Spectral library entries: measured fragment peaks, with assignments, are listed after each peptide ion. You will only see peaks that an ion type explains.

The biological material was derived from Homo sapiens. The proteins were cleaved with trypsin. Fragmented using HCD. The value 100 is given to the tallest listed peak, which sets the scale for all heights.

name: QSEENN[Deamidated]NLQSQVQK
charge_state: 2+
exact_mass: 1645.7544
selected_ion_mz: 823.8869
peaks:
- [129.103, 9, "y(1)-H2O+"]
- [130.087, 10, "y(1)-NH3+"]
- [147.113, 21, "y(1)+"]
- [188.105, 9, "a(2)+"]
- [198.088, 14, "b(2)-H2O+"]
- [199.073, 10, "b(2)-NH3+"]
- [216.099, 28, "b(2)+"]
- [228.135, 9, "internal NL"]
- [230.078, 3, "internal NN[Deamidated]"]
- [241.083, 13, "internal EE-H2O"]
- [257.161, 19, "y(2)-H2O+"]
- [258.145, 35, "y(2)-NH3+"]
- [259.094, 8, "internal EE"]
- [275.172, 31, "y(2)+"]
- [327.131, 15, "b(3)-H2O+"]
- [328.114, 13, "b(3)-NH3+"]
- [345.142, 10, "b(3)+"]
- [374.241, 32, "y(3)+"]
- [443.229, 3, "internal NLQS"]
- [456.174, 7, "b(4)-H2O+"]
- [457.156, 4, "b(4)-NH3+"]
- [485.278, 7, "y(4)-NH3+"]
- [502.301, 16, "y(4)+"]
- [570.220, 7, "b(5)-H2O+"]
- [572.303, 3, "y(5)-NH3+"]
- [589.332, 73, "y(5)+"]
- [685.241, 12, "b(6)-H2O+"]
- [686.230, 15, "b(6)-NH3+"]
- [700.368, 18, "y(6)-NH3+"]
- [717.390, 43, "y(6)+"]
- [800.278, 9, "b(7)-NH3+"]
- [814.882, 89, "prec-H2O++"]
- [815.383, 100, "prec-H2O++ M+1"]
- [830.477, 26, "y(7)+"]
- [912.369, 3, "b(8)-H2O+"]
- [913.360, 28, "b(8)-NH3+"]
- [927.493, 7, "y(8)-NH3+"]
- [944.516, 31, "y(8)+"]
- [1040.438, 6, "b(9)-H2O+"]
- [1041.433, 7, "b(9)-H2O+ M+1"]
- [1059.554, 21, "y(9)+"]
- [1156.574, 6, "y(10)-NH3+"]
- [1173.592, 36, "y(10)+"]
- [1285.612, 6, "y(11)-NH3+"]
- [1302.626, 16, "y(11)+"]
- [1431.684, 8, "y(12)+"]
Certainty: secure